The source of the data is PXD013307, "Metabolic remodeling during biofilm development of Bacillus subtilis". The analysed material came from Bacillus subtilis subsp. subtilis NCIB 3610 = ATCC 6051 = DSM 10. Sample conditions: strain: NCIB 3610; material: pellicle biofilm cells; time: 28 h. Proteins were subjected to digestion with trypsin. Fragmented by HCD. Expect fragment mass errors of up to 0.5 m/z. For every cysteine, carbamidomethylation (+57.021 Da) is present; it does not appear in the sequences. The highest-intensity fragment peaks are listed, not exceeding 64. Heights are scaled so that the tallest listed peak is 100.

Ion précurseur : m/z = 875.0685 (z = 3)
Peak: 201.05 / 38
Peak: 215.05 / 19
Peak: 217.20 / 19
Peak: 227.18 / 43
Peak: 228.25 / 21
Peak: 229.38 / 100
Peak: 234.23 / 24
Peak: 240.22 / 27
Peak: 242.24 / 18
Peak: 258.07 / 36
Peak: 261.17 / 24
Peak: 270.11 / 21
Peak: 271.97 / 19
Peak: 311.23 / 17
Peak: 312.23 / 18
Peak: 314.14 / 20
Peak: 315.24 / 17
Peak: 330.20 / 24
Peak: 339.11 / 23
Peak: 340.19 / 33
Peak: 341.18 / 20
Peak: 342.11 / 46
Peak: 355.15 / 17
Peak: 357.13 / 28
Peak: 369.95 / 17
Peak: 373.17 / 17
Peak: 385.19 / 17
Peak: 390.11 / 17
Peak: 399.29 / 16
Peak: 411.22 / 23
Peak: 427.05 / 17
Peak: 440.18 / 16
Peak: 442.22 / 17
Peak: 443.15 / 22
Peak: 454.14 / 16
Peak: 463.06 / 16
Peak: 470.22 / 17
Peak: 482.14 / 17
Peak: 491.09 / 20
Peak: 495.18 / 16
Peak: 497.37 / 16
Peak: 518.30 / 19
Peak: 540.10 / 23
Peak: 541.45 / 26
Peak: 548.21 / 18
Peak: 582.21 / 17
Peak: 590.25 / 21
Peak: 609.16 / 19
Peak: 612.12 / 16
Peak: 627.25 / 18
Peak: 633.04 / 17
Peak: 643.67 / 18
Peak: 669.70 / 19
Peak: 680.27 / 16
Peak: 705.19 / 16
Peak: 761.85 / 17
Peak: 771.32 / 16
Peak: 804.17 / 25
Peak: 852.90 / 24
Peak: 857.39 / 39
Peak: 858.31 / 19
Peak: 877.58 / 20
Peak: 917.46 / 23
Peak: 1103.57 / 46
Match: GVTVAM[Oxidation]TEEEAIACLHDFLEDEK (0.60)
Neutral mass: 2622.184 Da
What each peak is: 258.07 b3, 357.13 b4, 373.17 y3-H2O, 240.22 b3-H2O